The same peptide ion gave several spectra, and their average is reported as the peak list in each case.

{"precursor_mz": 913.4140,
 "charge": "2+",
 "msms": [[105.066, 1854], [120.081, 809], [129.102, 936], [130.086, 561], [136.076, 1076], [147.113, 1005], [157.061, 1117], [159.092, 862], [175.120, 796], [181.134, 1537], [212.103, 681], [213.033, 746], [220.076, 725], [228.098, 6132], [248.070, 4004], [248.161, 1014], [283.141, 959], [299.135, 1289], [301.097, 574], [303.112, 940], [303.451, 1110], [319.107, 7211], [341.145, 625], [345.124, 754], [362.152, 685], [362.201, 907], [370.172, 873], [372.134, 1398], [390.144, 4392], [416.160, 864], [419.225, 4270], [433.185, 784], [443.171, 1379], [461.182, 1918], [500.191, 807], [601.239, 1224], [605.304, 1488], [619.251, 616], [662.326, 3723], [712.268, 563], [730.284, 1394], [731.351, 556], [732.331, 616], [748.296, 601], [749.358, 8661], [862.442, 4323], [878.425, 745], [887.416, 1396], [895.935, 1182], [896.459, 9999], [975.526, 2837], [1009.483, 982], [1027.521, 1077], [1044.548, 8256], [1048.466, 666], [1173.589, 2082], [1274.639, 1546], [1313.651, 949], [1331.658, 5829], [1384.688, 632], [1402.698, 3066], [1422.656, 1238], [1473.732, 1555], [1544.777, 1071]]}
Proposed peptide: SC(+57.02)AAAGTECLISGWGNTK, 0.99
Modified residues: carbamidomethylation on C2
Elemental formula: C75H120N22O27S2
Calculated monoisotopic mass: 1824.8135 Da
Stretches of unproven order: S1-C2, G6-T7
Marked peaks: [(129.102, "y1-H2O"), (130.086, "y1-NH3"), (147.113, "y1"), (159.092, "immonium W"), (220.076, "a2"), (248.070, "b2"), (248.161, "y2"), (301.097, "b3-H2O"), (303.112, "internal C(+57.02)AA"), (319.107, "b3"), (362.152, "a4"), (362.201, "y3"), (372.134, "b4-H2O"), (390.144, "b4"), (419.225, "y4"), (433.185, "a5"), (443.171, "b5-H2O"), (461.182, "b5"), (500.191, "b6-H2O"), (601.239, "b7-H2O"), (605.304, "y5"), (619.251, "b7"), (662.326, "y6"), (730.284, "b8-H2O"), (731.351, "y7-H2O"), (732.331, "y7-NH3"), (748.296, "b8"), (749.358, "y7"), (862.442, "y8"), (975.526, "y9")]

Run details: Species sampled: Escherichia coli. For these spectra the fragmentation method was HCD.